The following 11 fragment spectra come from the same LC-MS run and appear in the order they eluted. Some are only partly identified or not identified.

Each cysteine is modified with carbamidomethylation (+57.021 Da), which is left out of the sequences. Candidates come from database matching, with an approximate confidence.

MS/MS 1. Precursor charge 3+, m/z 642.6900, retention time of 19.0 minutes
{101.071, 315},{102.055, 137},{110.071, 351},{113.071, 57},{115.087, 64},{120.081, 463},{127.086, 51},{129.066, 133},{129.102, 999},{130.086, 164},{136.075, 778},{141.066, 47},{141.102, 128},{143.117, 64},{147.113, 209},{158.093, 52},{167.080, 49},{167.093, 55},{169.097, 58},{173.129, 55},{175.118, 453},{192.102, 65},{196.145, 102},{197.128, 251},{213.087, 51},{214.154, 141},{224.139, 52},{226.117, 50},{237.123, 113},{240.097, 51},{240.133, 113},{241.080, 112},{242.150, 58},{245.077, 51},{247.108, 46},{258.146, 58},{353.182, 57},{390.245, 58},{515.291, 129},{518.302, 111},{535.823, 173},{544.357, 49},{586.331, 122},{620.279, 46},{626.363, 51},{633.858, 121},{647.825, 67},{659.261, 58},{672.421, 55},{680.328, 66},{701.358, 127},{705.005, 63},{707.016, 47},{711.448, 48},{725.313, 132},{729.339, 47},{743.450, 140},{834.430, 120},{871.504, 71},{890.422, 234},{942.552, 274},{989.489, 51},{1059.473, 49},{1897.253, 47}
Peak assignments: 175.12 y1 +R, 544.36 y4 +LQK, 672.42 y5 +Q, 743.45 y6 +A, 871.50 y7 +Q, 942.55 y8 +A, 535.82 y9++ +K, 242.15 b2 +QL, 158.09 y1-NH3, 834.43 y14-NH3++, 224.14 b2-H2O, 353.18 b3-NH3, 725.31 b6-H2O, 101.07 a1, 214.15 a2, 102.06 imm(E)
Peptide candidates:
#1 QLQEEDLKAQAQLQKR (prob. 90%)
Formula: C81H140N26O28 | Protein's organism: Homo sapiens

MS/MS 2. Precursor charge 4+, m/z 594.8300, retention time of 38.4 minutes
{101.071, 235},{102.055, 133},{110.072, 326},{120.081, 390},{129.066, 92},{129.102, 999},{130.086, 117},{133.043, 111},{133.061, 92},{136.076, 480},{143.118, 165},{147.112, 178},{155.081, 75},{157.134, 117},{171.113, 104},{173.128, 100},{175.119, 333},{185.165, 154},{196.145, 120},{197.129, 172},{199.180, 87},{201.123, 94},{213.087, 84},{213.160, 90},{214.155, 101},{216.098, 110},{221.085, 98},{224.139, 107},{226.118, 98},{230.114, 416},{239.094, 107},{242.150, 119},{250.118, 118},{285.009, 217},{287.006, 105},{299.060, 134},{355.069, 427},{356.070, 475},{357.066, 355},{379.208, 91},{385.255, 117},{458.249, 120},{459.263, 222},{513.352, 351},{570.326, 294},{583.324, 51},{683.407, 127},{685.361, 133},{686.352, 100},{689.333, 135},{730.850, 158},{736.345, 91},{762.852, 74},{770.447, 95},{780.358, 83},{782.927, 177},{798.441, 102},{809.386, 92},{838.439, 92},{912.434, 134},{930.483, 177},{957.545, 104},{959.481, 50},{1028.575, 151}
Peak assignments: 147.11 y1 +K, 513.35 y4 +PLR, 957.55 y8, 1028.58 y9 +A, 583.32 y10++ +H, 782.93 y14++, 570.33 b6, 683.41 b7 +L, 129.10 y1-H2O, 130.09 y1-NH3, 838.44 y15-H2O++, 101.07 imm(Q), 102.06 imm(E), 110.07 imm(H)
Peptide candidates:
#1 KAAVEALQ(deam)SQALHATSQQPLRK (prob. 75%)
#2 KAAVEALQSQALHATSQQPLRK picked at isotope +1 (prob. 15%)
Deamidation and a 13C precursor both add about 1 Da.
Protein's organism: Homo sapiens

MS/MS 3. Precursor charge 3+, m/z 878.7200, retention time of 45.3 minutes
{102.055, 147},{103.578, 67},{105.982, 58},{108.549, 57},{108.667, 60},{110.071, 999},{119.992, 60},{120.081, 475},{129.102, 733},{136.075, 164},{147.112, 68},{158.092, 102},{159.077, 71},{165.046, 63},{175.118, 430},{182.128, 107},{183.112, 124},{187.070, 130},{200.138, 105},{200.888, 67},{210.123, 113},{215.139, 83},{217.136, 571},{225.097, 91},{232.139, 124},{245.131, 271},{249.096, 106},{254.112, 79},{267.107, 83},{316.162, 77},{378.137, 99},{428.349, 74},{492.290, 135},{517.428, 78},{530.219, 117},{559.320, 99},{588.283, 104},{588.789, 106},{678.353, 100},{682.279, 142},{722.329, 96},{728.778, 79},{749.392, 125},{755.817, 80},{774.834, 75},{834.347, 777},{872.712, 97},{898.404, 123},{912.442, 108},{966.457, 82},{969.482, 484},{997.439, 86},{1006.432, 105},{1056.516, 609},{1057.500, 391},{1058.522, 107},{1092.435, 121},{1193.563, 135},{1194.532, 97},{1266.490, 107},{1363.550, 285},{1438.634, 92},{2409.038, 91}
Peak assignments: 175.12 y1 +R, 492.29 y4 +LGF, 678.35 y6 +GE, 749.39 y7 +A, 912.44 y8 +Y, 969.48 y9 +G, 1056.52 y10 +S, 1193.56 y11 +H, 898.40 y17++, 1006.43 y19++ +ES, 158.09 y1-NH3, 588.28 y11-H2O++, 774.83 y15-NH3++, 997.44 y19-H2O++, 210.12 b2-H2O, 200.14 a2, 872.71 parent-NH3+++, 159.08 internal-EG-CO, 187.07 internal-EG, 225.10 internal-HS, 249.10 internal-HE-H2O, 267.11 internal-HE, 102.06 imm(E), 110.07 imm(H), 120.08 imm(F), 136.08 imm(Y), 588.79 y11-H2O++ iso1
Peptide candidates:
#1 QVQHEESTEGEADHSGYAGELGFR picked at isotope +1 (prob. 80%)
#2 QVQ(deam)HEESTEGEADHSGYAGELGFR (prob. 5%)
Deamidation and a 13C precursor both add about 1 Da.
Protein's organism: Homo sapiens

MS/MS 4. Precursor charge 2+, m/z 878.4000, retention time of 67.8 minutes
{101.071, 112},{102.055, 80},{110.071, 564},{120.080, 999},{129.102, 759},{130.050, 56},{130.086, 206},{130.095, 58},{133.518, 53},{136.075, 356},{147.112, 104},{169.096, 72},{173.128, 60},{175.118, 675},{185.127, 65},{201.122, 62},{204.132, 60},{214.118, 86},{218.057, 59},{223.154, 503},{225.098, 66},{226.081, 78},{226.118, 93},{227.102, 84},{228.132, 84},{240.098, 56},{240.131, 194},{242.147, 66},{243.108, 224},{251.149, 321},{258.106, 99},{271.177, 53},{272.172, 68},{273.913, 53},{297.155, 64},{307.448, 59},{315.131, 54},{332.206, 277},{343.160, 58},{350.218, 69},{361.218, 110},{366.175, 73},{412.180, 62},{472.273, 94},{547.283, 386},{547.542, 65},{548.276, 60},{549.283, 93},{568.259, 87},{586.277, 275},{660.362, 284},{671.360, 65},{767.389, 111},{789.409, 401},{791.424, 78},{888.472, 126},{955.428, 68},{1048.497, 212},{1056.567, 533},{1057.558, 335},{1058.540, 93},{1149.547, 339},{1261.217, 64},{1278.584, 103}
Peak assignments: 175.12 y1 +R, 361.22 y3 +SV, 547.28 y5 +GE, 660.36 y6 +I, 789.41 y7 +E, 888.47 y8 +V, 1048.50 y9 +C, 1149.55 y10 +T, 1278.58 y11 +E, 101.07 imm(Q), 102.06 imm(E), 120.08 imm(F)
Peptide candidates:
#1 FSN(deam)QETCVEIGESVR (prob. 75%)
#2 FSNQ(deam)ETCVEIGESVR (prob. 15%)
The site of the modification is ambiguous.
Protein's organism: Homo sapiens

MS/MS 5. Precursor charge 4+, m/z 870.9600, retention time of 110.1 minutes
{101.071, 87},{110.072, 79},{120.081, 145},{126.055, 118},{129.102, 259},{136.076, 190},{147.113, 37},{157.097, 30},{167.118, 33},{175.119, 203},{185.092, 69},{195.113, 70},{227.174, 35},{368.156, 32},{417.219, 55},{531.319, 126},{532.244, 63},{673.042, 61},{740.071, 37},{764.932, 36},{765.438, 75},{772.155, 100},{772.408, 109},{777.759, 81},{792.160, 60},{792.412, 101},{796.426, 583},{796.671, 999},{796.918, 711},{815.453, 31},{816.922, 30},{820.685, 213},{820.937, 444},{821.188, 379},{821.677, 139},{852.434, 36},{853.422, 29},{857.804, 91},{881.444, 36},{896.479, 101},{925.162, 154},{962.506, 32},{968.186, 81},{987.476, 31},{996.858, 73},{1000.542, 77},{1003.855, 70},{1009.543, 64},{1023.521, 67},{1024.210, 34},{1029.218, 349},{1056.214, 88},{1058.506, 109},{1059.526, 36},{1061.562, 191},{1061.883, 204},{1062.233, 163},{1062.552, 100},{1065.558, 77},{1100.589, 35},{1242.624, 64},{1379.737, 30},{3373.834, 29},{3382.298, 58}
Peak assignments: 175.12 y1 +R, 531.32 y9++, 765.44 y13++, 1009.54 y18++, 740.07 y20+++ +AE, 777.76 y21+++ +L, 815.45 y22+++ +L, 896.48 y24+++ +DQ, 968.19 y26+++ +QS, 1061.88 y29+++ +PPS, 796.67 y29++++, 820.94 y30++++ +P, 1000.54 y18-H2O++, 1065.56 y19-NH3++, 1100.59 y20-H2O++, 101.07 imm(Q), 110.07 imm(H), 796.92 y29++++ iso1, 821.19 y30++++ iso1
Peptide candidates:
#1 LSPPPSQSDQLLAESSSARPQ(deam)LELHLRPQAAR (prob. 80%)

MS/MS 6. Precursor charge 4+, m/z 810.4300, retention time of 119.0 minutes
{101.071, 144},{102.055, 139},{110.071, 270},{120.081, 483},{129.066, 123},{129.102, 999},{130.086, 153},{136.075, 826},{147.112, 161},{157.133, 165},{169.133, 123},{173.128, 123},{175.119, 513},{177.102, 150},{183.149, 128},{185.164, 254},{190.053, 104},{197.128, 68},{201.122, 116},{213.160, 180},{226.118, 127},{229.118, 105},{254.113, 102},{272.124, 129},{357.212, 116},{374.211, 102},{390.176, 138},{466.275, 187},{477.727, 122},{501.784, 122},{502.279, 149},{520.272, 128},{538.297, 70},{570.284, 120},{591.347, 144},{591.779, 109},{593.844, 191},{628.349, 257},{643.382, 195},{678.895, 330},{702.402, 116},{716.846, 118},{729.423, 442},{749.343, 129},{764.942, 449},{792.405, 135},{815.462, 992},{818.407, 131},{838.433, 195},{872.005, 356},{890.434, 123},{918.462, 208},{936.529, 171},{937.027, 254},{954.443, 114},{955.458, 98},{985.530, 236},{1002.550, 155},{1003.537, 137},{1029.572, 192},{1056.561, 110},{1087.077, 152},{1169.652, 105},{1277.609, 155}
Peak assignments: 175.12 y1 +R, 466.28 y4 +PPP, 1002.55 y8, 501.78 y8++, 593.84 y10++ +LA, 643.38 y11++ +V, 678.90 y12++ +A, 729.42 y13++ +T, 764.94 y14++ +A, 815.46 y15++ +T, 872.01 y16++ +I, 936.53 y17++ +E, 1056.56 y29+++, 954.44 b9, 477.73 b9++, 591.78 b11++ +ID, 702.40 y6-NH3, 985.53 y8-NH3, 1169.65 y10-NH3, 157.13 a2, 185.16 internal-VL-CO, 201.12 internal-ID-CO, 213.16 internal-VL, 229.12 internal-ID, 101.07 imm(Q), 102.06 imm(E), 110.07 imm(H), 937.03 y17++ iso1
Peptide candidates:
#1 ALKHM(ox)DGGQIDGQEITATAVLAPWPRPPPR (prob. 90%)
Formula: C143H228N42O42S | Protein's organism: Homo sapiens

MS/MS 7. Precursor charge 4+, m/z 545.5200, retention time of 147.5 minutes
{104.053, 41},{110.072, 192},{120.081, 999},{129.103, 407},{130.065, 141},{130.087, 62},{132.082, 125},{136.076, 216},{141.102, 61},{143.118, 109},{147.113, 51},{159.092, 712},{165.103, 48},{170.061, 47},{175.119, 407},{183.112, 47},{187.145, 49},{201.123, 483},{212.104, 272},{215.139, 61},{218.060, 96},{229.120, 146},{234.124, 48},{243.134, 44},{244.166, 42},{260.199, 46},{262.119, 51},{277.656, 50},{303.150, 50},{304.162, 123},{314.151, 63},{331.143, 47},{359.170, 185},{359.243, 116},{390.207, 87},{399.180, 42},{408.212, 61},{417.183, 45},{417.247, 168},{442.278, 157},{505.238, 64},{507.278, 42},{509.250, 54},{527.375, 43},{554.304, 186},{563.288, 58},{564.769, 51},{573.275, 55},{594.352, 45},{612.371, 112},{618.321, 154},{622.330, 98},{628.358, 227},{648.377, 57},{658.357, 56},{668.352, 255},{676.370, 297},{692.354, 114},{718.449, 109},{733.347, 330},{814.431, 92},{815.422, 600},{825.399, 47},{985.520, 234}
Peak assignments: 175.12 y1 +R, 304.16 y2 +E, 417.25 y3 +L, 554.30 y4 +H, 277.66 y4++, 668.35 y5 +N, 815.42 y6 +F, 408.21 y6++, 985.52 y8 +GI, 573.28 y9++ +C, 563.29 b5, 676.37 b6 +L, 564.77 y9-NH3++, 612.37 b6-CH4SO, 658.36 b6-H2O, 648.38 a6, 183.11 internal-SL-H2O, 201.12 internal-SL, 212.10 internal-PN, 215.14 internal-LE-CO, 218.06 internal-CG, 234.12 internal-NF-CO, 243.13 internal-LE, 262.12 internal-NF, 331.14 internal-CGI, 359.17 internal-PNF, 399.18 internal-FNH, 104.05 imm(M), 110.07 imm(H), 120.08 imm(F)
Peptide candidates:
#1 KLM(ox)SSLPNFCGIFNHLER (prob. 90%)
Formula: C96H151N27O27S2 | Protein's organism: Homo sapiens

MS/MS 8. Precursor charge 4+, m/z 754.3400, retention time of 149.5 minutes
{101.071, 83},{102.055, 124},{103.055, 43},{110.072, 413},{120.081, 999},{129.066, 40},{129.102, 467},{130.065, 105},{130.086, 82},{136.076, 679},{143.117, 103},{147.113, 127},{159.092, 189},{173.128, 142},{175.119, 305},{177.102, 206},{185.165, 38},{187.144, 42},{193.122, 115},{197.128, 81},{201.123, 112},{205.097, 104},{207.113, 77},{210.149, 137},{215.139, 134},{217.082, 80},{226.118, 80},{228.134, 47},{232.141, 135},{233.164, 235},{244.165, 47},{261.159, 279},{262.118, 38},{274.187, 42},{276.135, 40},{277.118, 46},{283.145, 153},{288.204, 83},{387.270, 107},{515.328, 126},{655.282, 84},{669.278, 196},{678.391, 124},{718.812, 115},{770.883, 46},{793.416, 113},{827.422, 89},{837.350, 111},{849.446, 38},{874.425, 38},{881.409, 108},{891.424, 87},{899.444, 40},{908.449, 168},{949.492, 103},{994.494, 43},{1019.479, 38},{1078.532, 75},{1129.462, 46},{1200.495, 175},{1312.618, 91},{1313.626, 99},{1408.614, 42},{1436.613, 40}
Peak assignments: 175.12 y1 +R, 274.19 y2 +V, 387.27 y3 +L, 515.33 y4 +Q, 678.39 y5 +Y, 793.42 y6 +D, 908.45 y7 +D, 837.35 b6, 1129.46 b8 +YE, 1200.50 b9 +A, 669.28 b10++ +H, 1436.61 b11 +V, 718.81 b11++, 891.42 y7-NH3, 1019.48 y8-NH3, 1408.61 a11, 101.07 imm(Q), 102.06 imm(E), 110.07 imm(H), 136.08 imm(Y), 159.09 imm(W)
Peptide candidates:
#1 SREYWDYEAHVPSWGN(deam)QDDYQLVR (prob. 45%)
#2 SREYWDYEAHVPSWGNQ(deam)DDYQLVR (prob. 40%)
#3 SREYWDYEAHVPSWGNQDDYQLVR picked at isotope +1 (prob. 10%)
Protein's organism: Homo sapiens

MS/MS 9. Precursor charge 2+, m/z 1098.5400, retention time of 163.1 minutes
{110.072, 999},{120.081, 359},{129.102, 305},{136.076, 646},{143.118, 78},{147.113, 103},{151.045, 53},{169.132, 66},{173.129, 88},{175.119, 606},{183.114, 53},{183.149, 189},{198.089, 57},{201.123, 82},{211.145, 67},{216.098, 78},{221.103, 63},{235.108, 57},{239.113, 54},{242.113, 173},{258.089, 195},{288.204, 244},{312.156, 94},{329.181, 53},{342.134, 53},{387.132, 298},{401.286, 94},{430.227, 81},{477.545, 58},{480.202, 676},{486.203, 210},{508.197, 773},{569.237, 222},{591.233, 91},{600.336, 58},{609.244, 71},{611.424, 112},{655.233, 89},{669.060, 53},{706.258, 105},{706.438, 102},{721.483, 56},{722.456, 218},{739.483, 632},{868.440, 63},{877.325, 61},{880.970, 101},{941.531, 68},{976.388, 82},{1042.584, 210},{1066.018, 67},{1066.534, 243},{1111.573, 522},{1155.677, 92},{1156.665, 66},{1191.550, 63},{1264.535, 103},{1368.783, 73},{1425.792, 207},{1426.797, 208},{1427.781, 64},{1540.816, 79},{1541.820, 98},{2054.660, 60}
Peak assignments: 175.12 y1 +R, 288.20 y2 +L, 401.29 y3 +L, 611.42 y5 +PI, 739.48 y6 +Q, 941.53 y8 +SD, 1042.58 y9 +T, 1155.68 y10 +I, 1368.78 y12 +NV, 1425.79 y13 +G, 1540.82 y14 +N(deam), 722.46 y6-NH3, 508.20 b4-NH3, 569.24 b10-NH3++, 183.15 internal-PI-CO, 211.15 internal-PI, 110.07 imm(H), 1426.80 y13 iso1, 1541.82 y14 iso1
Peptide candidates:
#1 CNLHMN(deam)GNVITSDQPILLR (prob. 85%)
Formula: C92H154N28O30S2 | Protein's organism: Homo sapiens

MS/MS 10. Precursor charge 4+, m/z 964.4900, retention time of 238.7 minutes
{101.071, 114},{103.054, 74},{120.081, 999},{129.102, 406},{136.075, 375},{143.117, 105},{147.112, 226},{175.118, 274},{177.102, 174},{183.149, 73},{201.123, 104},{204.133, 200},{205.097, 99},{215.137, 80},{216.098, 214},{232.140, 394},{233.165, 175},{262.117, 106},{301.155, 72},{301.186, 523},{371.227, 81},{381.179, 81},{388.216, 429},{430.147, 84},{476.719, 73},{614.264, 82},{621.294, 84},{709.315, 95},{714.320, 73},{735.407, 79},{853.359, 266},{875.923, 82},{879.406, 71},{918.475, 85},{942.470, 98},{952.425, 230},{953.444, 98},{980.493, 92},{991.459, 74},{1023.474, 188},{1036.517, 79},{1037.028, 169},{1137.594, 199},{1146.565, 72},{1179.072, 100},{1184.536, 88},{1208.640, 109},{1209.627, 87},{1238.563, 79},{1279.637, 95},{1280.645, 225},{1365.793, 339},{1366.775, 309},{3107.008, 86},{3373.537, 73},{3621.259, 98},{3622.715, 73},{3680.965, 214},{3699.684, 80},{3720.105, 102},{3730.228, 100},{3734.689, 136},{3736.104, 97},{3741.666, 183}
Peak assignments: 147.11 y1 +K, 204.13 y2 +G, 301.19 y3 +P, 388.22 y4 +S, 1146.57 y10, 1036.52 y18++, 1179.07 y21++ +ADV, 853.36 b9, 952.43 b10 +V, 1023.47 b11 +A, 1238.56 b13 +SQ, 129.10 y1-H2O, 101.07 imm(Q), 120.08 imm(F)
Peptide candidates:
#1 SGPPGEEAQVASQFIADVIENSQIIQKEDLCISPGK (prob. 90%)
Formula: C166H268N44O59S | Protein's organism: Homo sapiens

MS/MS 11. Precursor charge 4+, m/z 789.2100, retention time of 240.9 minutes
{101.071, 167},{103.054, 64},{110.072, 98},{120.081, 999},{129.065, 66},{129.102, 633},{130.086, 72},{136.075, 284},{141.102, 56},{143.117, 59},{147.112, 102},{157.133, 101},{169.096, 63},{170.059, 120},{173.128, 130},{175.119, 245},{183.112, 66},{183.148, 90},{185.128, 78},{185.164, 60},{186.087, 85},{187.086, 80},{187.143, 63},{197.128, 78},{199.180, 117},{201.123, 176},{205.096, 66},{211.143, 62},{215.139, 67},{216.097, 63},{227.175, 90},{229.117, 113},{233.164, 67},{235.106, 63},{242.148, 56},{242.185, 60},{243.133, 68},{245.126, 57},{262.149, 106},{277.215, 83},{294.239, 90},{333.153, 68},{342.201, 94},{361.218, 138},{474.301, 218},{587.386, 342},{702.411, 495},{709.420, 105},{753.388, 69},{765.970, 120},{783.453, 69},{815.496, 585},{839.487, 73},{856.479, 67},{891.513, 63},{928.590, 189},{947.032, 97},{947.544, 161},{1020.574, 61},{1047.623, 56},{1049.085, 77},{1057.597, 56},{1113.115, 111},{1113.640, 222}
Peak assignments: 175.12 y1 +R, 262.15 y2 +S, 361.22 y3 +V, 474.30 y4 +L, 587.39 y5 +I, 702.41 y6 +D, 815.50 y7 +L, 242.19 b2 +IK, 709.42 b12++, 765.97 b13++ +I, 839.49 b14++ +F, 947.03 b16++ +SQ, 1020.57 b17++ +F, 1049.09 b18++ +G, 1113.12 b19++ +Q, 245.13 y2-NH3, 157.13 internal-AI-CO, 173.13 internal-SL-CO, 183.11 internal-SL-H2O, 185.13 internal-AI, 186.09 internal-GQ, 199.18 internal-IL-CO, 201.12 internal-SL, 205.10 internal-FG, 215.14 internal-EL-CO, 216.10 internal-SQ, 227.18 internal-IL, 229.12 internal-LD, 235.11 internal-YA, 242.15 internal-QI, 243.13 internal-EL, 333.15 internal-QFG, 342.20 internal-ILD, 101.07 imm(Q), 120.08 imm(F), 136.08 imm(Y)
Peptide candidates:
#1 IKKDELKKSLYAIFSQFGQILDILVSR picked at isotope +1 (prob. 90%)
Formula: C147H242N36O40 | Protein's organism: Homo sapiens

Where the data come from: organism=Homo sapiens. Sample details: strain: HUVEC (primary human umbilical vein endothelial cells); material: endothelial cells; treatment: interleukin 1-beta; extract: nuclear protein fraction; method: label-free DDA, Q Exactive. The digesting enzyme was trypsin. The fragments were produced by HCD.